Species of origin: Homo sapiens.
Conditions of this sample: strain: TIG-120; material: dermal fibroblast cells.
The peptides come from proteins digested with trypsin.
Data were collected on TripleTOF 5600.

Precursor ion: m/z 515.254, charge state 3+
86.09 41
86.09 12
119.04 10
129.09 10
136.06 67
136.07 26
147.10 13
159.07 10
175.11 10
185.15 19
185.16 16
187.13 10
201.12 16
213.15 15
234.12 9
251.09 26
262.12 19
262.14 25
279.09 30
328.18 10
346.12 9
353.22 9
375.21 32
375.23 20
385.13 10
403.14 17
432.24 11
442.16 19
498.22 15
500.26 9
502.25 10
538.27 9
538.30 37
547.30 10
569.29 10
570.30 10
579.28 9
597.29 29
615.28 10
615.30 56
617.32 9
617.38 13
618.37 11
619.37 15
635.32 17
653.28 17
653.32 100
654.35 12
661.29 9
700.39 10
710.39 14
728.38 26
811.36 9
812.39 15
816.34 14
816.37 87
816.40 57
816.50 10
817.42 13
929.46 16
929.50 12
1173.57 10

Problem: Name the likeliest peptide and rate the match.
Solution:
1. VLGTEDLYDYIDK (99%)

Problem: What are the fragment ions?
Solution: 86.09 [L/I immonium], 185.16 [a2], 262.14 [y2], 353.22 [b4-18], 375.23 [y3], 442.16 [int(YDY)], 500.26 [b5], 538.30 [y4], 597.29 [b6-18], 615.30 [b6], 653.32 [y5], 700.39 [a7], 728.38 [b7], 816.37 [y6], 929.46 [y7]

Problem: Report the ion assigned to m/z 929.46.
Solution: m/z 929.46 = y7; the last 7 residues (LYDYIDK), charge 1+.